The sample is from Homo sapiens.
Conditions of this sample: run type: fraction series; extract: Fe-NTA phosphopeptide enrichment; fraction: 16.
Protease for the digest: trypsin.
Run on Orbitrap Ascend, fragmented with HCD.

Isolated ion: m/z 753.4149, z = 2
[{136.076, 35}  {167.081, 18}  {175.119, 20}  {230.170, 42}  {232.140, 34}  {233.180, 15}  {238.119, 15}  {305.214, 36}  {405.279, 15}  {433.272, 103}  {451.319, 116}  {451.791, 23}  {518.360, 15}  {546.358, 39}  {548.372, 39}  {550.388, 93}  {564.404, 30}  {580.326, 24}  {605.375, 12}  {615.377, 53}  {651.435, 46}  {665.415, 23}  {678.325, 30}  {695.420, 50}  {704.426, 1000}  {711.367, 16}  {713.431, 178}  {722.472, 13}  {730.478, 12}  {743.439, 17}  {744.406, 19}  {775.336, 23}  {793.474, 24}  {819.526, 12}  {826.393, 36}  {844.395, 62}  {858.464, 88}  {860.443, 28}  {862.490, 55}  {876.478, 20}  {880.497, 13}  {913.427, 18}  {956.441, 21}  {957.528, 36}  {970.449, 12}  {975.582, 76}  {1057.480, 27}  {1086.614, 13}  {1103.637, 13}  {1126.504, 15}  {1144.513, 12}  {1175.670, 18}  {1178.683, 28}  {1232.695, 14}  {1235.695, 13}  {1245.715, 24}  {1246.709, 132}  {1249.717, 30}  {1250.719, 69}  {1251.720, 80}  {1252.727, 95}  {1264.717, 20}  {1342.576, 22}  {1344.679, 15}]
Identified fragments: 451.319 -> y1 | 550.388 -> y2 | 665.415 -> y3 | 793.474 -> y4 | 433.272 -> b1 | 546.358 -> b2 | 956.441 -> b5 | 862.490 -> y5-H3PO4 | 975.582 -> y6-H3PO4 | 615.377 -> b3-H3PO4 | 743.439 -> b4-H3PO4 | 858.464 -> b5-H3PO4 | 957.528 -> b6-H3PO4 | 405.279 -> a1 | 518.360 -> a2 | 704.426 -> p-H3PO4++ | 744.406 -> p-H2O++ | 305.214 -> tag ion
Peptide call: [TMTpro]-QIS[Phospho]QDVK[TMTpro] (confident)
Mods: a TMTpro tag on the N-terminus, phosphorylation on S3 and a TMTpro tag on K7; Elemental formula: C50[13C]14H111N12[15N]4O22P; Calculated monoisotopic mass: 1504.8148 Da; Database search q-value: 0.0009; Protein match: AMP deaminase 2 (AMPD2, Q01433); Location: 112-118; Residues whose order the peaks leave open: none